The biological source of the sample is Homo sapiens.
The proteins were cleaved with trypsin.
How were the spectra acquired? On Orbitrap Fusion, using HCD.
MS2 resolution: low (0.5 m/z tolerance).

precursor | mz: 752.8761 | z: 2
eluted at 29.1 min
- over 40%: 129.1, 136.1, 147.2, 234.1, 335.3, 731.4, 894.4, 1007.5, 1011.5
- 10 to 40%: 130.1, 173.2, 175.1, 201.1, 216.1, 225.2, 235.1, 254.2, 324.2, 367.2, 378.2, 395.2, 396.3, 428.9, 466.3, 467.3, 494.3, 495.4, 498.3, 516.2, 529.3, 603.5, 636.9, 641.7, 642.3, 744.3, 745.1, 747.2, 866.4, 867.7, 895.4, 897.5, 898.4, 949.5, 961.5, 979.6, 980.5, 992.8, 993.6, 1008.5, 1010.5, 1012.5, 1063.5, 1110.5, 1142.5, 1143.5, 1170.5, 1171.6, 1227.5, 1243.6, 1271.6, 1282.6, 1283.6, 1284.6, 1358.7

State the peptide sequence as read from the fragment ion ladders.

Neutral precursor mass: 1503.738 Da, from m/z 752.8761 at charge 2+.

y ions in order from the C-terminus, measured from water plus a proton (19.018):
y1 147.2: +128.2 = K/Q
y2 234.1: +86.9 = S
y3 335.3: +101.2 = T
Last y ion to whole peptide (MH+): 1169.4 = a gap of unknown composition

b series (read from the N-terminus; start 1.007, a proton):
b 516.2: +515.2 = a gap of unknown composition
b 603.5: +87.3 = S
b 731.4: +127.9 = K/Q
b 894.4: +163.0 = Y
b 1007.5: +113.1 = L/I
b 1170.5: +163.0 = Y
b 1271.6: +101.1 = T
b 1358.7: +87.1 = S
Taking water and the last b ion from MH+ leaves 128.0 = K/Q

Together the steps give {515.2}S(K/Q)YLYTS(K/Q), with each open stretch written as its mass. L is written for L/I.

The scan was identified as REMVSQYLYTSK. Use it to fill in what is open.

515.2: REMV, 515.253 by calculation
Peptide mass: 1503.739 Da (calculated).

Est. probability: 99%
Interpreted peaks: 136.1 is imm Y | 894.4 is b7 | 129.1 is a1 | 1007.5 is b8 | 234.1 is y2 | 335.3 is y3 | 147.2 is y1 | 731.4 is b6 | 1170.5 is b9 | 895.4 is b7+i | 498.3 is y4 or b4-18 | 1008.5 is b8+i | 979.6 is a8 | 866.4 is a7 | 1171.6 is b9+i | 216.1 is y2-18 | 1271.6 is b10 | 1243.6 is a10 | 516.2 is b4 | 603.5 is b5 | 1358.7 is b11